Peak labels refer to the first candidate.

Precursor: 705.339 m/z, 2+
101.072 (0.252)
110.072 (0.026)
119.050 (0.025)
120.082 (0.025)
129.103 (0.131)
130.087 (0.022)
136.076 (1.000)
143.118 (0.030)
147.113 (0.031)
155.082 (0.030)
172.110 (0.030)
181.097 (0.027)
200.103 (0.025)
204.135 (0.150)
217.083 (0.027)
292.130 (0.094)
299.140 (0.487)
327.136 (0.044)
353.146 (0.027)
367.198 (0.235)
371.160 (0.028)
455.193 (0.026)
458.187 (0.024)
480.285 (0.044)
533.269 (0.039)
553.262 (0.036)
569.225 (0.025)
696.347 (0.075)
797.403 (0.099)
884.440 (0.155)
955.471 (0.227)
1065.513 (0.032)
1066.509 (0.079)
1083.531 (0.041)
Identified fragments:
y1	147.11
y2	204.14
y3	367.20
y4	480.29
y6	696.35
y7	797.40
y8	884.44
y9	955.47
y10	1083.53
b2	327.14
b3	455.19
y1-H2O	129.10
y1-NH3	130.09
y10-H2O	1065.51
y10-NH3	1066.51
y10-H2O++	533.27
a2	299.14
internal QA-CO	172.11
internal QA	200.10
internal SE	217.08
internal YQ	292.13
immonium Q	101.07
immonium Y	136.08
Suggested sequence: YYQASTSELYGK
How sure: 0.99
Modifications: none; Molecular formula: C64H92N14O22; Theoretical neutral mass: 1408.6511 Da; Matched intensity: 92%; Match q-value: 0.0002; Protein match: GDP-mannose 4,6 dehydratase (gmd, Q1ZXF7); Residues: 133-144; Species: Dictyostelium discoideum; Neutral mass: 1408.663 Da

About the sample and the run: The sample originates from Dictyostelium discoideum. The protease used was trypsin. The peptide ions were fragmented by HCD; the mass spectrometer was Q Exactive.